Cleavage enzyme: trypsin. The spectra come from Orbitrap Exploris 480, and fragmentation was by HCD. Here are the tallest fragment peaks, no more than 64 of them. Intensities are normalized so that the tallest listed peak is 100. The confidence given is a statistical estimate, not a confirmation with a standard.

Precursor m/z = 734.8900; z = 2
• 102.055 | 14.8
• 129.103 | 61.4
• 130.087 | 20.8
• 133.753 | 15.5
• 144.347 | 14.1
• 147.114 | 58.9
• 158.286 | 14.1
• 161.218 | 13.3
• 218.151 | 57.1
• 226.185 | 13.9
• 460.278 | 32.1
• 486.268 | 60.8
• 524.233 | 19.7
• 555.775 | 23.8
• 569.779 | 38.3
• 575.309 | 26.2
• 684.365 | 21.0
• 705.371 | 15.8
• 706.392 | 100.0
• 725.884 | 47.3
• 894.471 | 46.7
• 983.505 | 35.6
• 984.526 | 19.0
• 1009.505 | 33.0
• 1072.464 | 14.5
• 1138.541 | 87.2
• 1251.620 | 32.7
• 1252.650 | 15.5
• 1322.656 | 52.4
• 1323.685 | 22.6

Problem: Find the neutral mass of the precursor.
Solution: That works out to 1467.765 Da: (m/z − 1.00728) × 2.

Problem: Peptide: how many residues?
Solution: A total of 13 residues.

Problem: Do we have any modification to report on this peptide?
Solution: No.

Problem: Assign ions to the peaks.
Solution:
- a1, 102.055
- y1-H2O, 129.103
- y1-NH3, 130.087
- y1, 147.114
- y2, 218.151
- y4, 460.278
- b4, 486.268
- internal PPVDD, 524.233
- b10 2+, 569.779
- y5, 575.309
- precursor-H2O 2+, 725.884
- b8, 894.471
- y9, 983.505
- b9, 1009.505
- b10, 1138.541
- b11, 1251.620
- b12, 1322.656

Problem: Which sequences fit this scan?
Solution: ERSLPPVDDELAK
P(correct): 99%

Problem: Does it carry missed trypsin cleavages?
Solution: The missed-cleavage count is 1, with no cut after R2.

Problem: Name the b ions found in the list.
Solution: b4, b8, b9, b10, b11 and b12.

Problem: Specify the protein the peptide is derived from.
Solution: Trigger factor (tig, A0A4P6HLQ3, Solidesulfovibrio carbinolicus), residues 244 to 256.

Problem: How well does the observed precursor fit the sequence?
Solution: The error is +5.8 ppm relative to the theoretical m/z of 734.8857.